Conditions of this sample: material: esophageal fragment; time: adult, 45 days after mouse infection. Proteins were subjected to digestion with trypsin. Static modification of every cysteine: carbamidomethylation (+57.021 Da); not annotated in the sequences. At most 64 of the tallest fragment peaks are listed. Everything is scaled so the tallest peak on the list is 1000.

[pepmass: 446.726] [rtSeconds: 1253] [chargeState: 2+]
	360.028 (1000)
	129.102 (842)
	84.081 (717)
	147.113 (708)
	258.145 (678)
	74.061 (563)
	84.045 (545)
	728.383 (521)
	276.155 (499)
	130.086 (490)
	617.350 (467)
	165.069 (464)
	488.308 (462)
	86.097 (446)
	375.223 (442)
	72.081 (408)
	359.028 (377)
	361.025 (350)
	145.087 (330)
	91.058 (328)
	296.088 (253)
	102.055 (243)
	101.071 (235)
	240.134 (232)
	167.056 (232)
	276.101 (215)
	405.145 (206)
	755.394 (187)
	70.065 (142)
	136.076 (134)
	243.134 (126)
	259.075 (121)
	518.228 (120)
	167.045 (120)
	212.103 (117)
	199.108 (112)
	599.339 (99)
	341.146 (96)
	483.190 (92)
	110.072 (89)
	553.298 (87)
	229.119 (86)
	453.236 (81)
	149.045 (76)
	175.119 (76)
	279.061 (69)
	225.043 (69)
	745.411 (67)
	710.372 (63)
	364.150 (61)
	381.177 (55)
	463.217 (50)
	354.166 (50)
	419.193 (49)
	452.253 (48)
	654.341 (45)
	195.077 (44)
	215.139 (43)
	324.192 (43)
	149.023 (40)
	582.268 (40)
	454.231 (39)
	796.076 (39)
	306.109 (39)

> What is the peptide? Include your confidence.
M[Oxidation]QELVEK
Confidence: 0.99

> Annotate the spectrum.
  129.102 y1-H2O+
  84.081 Imm-K-NH3
  147.113 y1+
  258.145 y2-H2O+
  84.045 Imm-E-H2O
  728.383 y6-NH3+
  276.155 y2+
  130.086 y1-NH3+
  617.350 y5+
  488.308 y4+
  86.097 Imm-L/I
  375.223 y3+
  72.081 Imm-V
  102.055 Imm-E
  101.071 Imm-Q
  276.101 b2+
  405.145 b3+
  259.075 b2-NH3+
  518.228 b4+
  212.103 b2-CH4SO+
  599.339 y5-H2O+
  341.146 b3-CH4SO+
  553.298 b5-CH4SO+
  745.411 y6+
  454.231 b4-CH4SO+

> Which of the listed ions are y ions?
y1, y2, y3, y4, y5 and y6.

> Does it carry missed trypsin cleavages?
None were missed.